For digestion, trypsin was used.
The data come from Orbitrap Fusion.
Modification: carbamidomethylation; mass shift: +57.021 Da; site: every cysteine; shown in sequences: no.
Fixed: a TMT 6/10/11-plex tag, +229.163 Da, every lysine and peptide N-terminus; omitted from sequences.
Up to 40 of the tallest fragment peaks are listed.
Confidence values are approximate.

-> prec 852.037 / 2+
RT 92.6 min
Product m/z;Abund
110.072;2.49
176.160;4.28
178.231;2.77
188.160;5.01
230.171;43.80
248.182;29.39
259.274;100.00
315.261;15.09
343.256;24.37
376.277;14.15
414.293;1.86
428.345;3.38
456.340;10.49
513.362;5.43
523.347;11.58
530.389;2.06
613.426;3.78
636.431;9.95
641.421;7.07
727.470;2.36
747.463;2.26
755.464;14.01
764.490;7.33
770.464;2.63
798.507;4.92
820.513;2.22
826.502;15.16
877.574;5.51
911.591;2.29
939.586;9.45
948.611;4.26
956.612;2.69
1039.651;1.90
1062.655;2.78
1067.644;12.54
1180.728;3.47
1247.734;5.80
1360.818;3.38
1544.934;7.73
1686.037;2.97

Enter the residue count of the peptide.
11 residues in total.

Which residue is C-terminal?
Lysine [K].

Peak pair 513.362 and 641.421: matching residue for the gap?
The gap amounts to 128.059; the matching residue is glutamine (Q) at residue mass 128.059.

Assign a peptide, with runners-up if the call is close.
LIGQNALQLFK 99%

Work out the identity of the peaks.
y1 at 376.277 | y2 at 523.347 | y3 at 636.431 | y4 at 764.490 | y5 at 877.574 | y6 at 948.611 | y7 at 1062.655 | y9 at 1247.734 | y10 at 1360.818 | b1 at 343.256 | b2 at 456.340 | b3 at 513.362 | b4 at 641.421 | b5 at 755.464 | b6 at 826.502 | b7 at 939.586 | b8 at 1067.644 | b9 at 1180.728 | y4-NH3 at 747.463 | a1 at 315.261 | a2 at 428.345 | a4 at 613.426 | a5 at 727.470 | a6 at 798.507 | a7 at 911.591 | a8 at 1039.651 | cleaved tag at 230.171

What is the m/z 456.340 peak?
m/z 456.340 is due to b2, that is, the first 2 residues (LI), charge 1+.

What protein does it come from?
Methylthioribose-1-phosphate isomerase (mtnA, O31662), residues 141 to 151.

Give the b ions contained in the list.
b1, b2, b3, b4, b5, b6, b7, b8 and b9.